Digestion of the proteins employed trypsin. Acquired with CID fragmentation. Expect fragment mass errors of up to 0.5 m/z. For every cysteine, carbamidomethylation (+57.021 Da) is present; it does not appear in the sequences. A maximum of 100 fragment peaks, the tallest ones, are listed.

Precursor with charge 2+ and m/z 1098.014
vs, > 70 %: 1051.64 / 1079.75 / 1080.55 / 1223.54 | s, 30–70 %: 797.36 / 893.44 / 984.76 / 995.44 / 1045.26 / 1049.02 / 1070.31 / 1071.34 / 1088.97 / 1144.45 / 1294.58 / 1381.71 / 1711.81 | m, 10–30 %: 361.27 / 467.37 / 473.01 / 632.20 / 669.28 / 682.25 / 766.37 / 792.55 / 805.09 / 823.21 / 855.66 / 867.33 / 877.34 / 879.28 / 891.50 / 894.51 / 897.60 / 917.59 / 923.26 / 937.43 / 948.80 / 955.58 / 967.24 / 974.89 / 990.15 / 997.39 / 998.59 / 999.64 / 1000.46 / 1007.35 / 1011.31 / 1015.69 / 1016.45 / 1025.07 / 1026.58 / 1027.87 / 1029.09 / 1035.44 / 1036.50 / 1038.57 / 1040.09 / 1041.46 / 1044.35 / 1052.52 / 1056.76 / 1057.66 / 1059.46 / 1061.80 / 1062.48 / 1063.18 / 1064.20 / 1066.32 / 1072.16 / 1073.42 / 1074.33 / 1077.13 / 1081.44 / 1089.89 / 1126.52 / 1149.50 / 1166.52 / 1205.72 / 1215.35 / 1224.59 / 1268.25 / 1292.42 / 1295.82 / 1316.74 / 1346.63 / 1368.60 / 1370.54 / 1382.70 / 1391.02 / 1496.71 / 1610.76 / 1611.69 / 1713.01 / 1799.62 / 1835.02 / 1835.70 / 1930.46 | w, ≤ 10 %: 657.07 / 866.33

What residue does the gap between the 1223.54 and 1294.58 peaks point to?
Observed 71.04, residue mass 71.04, matched to alanine (A).

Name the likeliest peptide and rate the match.
#1 QVANATNDSAGDGTTCATVLTK: 99%

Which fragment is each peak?
361.27,y3
682.25,b7-NH3
792.55,y7
797.36,b8-NH3
893.44,y8
894.51,y8 isotope
984.76,y20++
1051.64,y10
1052.52,y10 isotope
1088.97,precursor-H2O++
1126.52,b12-H2O
1144.45,b12
1149.50,y11-NH3
1166.52,y11
1223.54,y12
1224.59,y12 isotope
1294.58,y13
1381.71,y14
1382.70,y14 isotope
1496.71,y15
1610.76,y16
1611.69,y16 isotope
1711.81,y17
1713.01,y17 isotope

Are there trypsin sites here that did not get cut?
None were missed.

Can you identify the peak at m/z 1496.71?
m/z 1496.71 is identified as y15, representing the last 15 residues (DSAGDGTTCATVLTK), charge 1+.

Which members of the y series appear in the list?
y3, y7, y8, y10, y11, y12, y13, y14, y15, y16, y17 and y20.

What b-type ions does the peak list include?
b12.